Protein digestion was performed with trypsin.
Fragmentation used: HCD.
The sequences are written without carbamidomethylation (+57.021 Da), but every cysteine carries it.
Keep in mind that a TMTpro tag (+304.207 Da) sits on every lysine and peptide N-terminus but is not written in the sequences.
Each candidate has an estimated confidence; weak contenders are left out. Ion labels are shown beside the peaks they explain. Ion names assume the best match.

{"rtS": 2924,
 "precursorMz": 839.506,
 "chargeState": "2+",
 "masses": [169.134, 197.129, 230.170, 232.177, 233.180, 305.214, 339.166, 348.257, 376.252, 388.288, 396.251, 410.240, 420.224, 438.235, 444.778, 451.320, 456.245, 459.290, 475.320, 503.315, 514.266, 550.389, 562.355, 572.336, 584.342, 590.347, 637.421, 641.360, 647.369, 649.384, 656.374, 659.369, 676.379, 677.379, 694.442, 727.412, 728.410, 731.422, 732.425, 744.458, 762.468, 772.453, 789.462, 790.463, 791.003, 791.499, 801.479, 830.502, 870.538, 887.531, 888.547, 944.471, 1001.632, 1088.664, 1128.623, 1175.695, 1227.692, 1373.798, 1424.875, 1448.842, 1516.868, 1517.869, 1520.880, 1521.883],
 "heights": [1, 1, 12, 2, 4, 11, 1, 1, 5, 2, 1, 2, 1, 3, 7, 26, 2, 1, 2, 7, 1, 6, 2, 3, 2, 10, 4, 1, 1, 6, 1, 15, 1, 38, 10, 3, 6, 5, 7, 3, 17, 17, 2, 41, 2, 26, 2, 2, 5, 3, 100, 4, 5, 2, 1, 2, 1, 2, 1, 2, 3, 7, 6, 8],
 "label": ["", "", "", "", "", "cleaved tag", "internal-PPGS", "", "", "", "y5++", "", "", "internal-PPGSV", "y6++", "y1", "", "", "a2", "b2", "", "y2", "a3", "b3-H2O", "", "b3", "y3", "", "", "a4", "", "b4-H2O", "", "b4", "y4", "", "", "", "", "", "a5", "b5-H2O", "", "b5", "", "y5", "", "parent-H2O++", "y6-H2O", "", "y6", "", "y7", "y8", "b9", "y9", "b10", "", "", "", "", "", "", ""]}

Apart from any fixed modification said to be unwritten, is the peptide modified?
No, none.

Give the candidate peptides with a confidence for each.
PTSSLPPGSVK (very high)

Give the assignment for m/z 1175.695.
The ion at m/z 1175.695 is y9, corresponding to the last 9 residues (SSLPPGSVK), charge 1+.

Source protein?
Ensconsin (MAP7, Q14244, Homo sapiens), residues 345 to 355.